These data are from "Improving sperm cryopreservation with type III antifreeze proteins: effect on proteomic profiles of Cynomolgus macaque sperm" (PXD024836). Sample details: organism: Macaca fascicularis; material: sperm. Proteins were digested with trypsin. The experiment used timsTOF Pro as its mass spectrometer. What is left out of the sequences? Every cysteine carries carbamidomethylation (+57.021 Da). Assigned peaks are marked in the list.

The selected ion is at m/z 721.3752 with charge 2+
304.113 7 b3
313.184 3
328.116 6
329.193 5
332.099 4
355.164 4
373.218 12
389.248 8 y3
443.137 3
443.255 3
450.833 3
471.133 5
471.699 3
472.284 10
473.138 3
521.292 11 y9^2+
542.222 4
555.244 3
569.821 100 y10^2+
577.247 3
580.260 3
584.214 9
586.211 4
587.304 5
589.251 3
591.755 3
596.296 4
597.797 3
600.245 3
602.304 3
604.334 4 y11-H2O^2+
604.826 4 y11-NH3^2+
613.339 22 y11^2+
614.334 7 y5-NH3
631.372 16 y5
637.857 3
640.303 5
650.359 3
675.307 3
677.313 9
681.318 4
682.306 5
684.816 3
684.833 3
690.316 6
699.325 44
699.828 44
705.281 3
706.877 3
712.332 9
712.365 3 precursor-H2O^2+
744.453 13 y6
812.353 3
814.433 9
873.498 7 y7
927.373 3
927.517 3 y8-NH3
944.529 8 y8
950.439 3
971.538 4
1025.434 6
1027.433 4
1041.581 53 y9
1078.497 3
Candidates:
- TDSPPAEILELTR	99%
Molecular formula: C62H104N16O23
Explained intensity: 48%
Cleavages seen: 8 of 12
Residues whose order the peaks leave open: T1-D2, L9-E10, L11-R13